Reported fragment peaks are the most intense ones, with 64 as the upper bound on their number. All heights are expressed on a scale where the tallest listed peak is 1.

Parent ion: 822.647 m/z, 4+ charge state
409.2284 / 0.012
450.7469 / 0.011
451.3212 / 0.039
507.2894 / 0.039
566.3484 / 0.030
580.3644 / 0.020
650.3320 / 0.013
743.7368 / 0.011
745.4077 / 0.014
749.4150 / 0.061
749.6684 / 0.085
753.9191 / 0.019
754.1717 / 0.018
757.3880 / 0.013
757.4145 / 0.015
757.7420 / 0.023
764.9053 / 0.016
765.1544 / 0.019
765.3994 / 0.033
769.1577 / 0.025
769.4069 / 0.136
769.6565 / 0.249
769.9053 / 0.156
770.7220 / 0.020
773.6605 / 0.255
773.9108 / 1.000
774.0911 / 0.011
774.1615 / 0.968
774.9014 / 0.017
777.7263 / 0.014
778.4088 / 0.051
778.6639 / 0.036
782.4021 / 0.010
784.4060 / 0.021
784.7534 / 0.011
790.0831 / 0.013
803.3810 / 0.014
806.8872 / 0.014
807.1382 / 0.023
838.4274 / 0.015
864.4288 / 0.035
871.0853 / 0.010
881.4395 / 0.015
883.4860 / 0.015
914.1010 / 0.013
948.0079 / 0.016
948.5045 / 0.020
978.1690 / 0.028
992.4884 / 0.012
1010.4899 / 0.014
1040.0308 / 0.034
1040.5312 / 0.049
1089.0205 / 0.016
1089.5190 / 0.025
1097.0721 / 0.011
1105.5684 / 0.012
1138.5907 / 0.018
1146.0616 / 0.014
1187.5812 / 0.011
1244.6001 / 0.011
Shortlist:
1. [TMTpro]-DTEVDQINNK[TMTpro]ES[Phospho]DIT[Phospho]NHDK[TMTpro] [90%]
Elemental formula: C113[13C]21H220N30[15N]6O54P2
Calculated mass: 3286.5577 Da
Intensity explained: 10%
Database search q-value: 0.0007
Neutral mass: 3286.559 Da
Order not shown by the fragments: D1-E3, V4-D5, N8-K10, S12-D13, I14-T15, N16-H17
Peak annotations:
b13-98^2 M+1	1040.53
y6-98^2	507.29
y1	451.32
b5	864.43
b13-98^2	1040.03
y2	566.35
b13^2 M+1	1089.52
b11^2 M+1	948.50
b13^2	1089.02
b11^2	948.01
b10^2	883.49
b3	650.33
b6	992.49
y4^2	409.23
b7	1105.57
y5-98^2	450.75

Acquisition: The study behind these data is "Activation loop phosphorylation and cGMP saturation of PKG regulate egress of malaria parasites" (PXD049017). The sample analysed here came from Plasmodium falciparum 3D7. Digestion: trypsin. Measured on Orbitrap Eclipse (CID).